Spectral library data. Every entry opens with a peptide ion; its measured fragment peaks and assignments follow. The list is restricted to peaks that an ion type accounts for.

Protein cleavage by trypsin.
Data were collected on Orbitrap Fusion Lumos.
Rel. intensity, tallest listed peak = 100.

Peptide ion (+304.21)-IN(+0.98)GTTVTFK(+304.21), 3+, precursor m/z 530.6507
120.080=19 [immonium F]
201.123=5 [TV internal]
299.697=8 [y2²⁺]
305.213=10 [cleaved tag]
390.302=7 [a1]
418.298=40 [b1]
451.319=100 [y1]
533.325=31 [b2]
562.349=2 [a3]
590.346=23 [b3]
598.387=66 [y2]
663.399=6 [a4]
673.382=20 [b4-H2O]
681.422=3 [y3-H2O]
691.393=25 [b4]
699.434=48 [y3]
764.441=6 [a5]
774.430=45 [b5-H2O]
792.440=36 [b5]
798.502=3 [y4]
863.515=3 [a6]
873.495=2 [b6-H2O]
891.507=6 [b6]
974.548=3 [b7-H2O]
975.554=4 [b7-H2O+i]
Reliability: 0.99

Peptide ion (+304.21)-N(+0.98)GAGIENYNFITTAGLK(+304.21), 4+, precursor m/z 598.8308
120.081=7 [immonium F]
136.075=8 [immonium Y]
234.124=3 [NF-CO internal]
250.118=3 [NY-CO internal]
262.118=4 [NF internal]
278.113=8 [NY internal]
282.705=3 [y2²⁺]
305.214=4 [cleaved tag]
375.202=4 [NFI internal]
420.241=23 [b1]
451.320=77 [y1]
477.262=10 [b2]
520.305=3 [a3]
539.223=3 [NYNF internal]
548.299=16 [b3]
564.404=14 [y2]
577.326=3 [a4]
605.321=100 [b4]
621.425=46 [y3]
690.411=5 [a5]
692.463=11 [y4]
718.405=33 [b5]
793.507=6 [y5]
847.447=17 [b6]
894.555=8 [y6]
943.474=1 [b7-H2O]
944.462=1 [b7-NH3]
961.493=16 [b7]
1007.639=2 [y7]
1096.561=1 [a8]
1124.553=4 [b8]
1221.575=1 [b9-NH3]
1238.599=4 [b9]
1385.672=2 [b10]
Reliability: 0.99

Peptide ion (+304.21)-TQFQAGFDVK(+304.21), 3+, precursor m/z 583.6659
120.081=24 [immonium F]
276.134=6 [AGF internal]
305.213=18 [cleaved tag]
391.162=5 [AGFD internal]
406.263=11 [b1]
451.320=100 [y1]
534.319=41 [b2]
550.387=20 [y2]
665.416=11 [y3]
681.386=18 [b3]
809.447=9 [b4]
869.509=5 [y5]
880.490=6 [b5]
937.505=9 [b6]
940.546=4 [y6]
Reliability: 0.99

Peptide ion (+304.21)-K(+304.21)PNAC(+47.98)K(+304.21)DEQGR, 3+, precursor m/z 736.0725
175.118=20 [y1]
215.113=6 [y2-NH3]
232.140=64 [y2]
305.213=30 [cleaved tag]
343.172=11 [y3-NH3]
360.198=97 [y3]
369.261=67 [b1²⁺]
471.229=19 [y4-H2O]
474.808=13 [b3²⁺]
489.240=89 [y4]
510.326=14 [b4²⁺]
518.788=66 [y6²⁺]
604.267=100 [y5]
677.379=4 [K(+304.21)DE internal]
709.523=24 [a1]
730.403=19 [prec-NH3³⁺]
805.433=5 [K(+304.21)DEQ internal]
859.495=9 [b7²⁺]
866.436=9 [PNAC(+47.98)K(+304.21) internal]
948.612=15 [b3]
981.462=19 [PNAC(+47.98)K(+304.21)D internal]
991.654=7 [a4]
1019.653=17 [b4]
1036.568=31 [y6]
1187.565=12 [y7]
1258.594=6 [y8]
1452.677=9 [y10-NH3]
1469.694=46 [y10]
Reliability: 0.90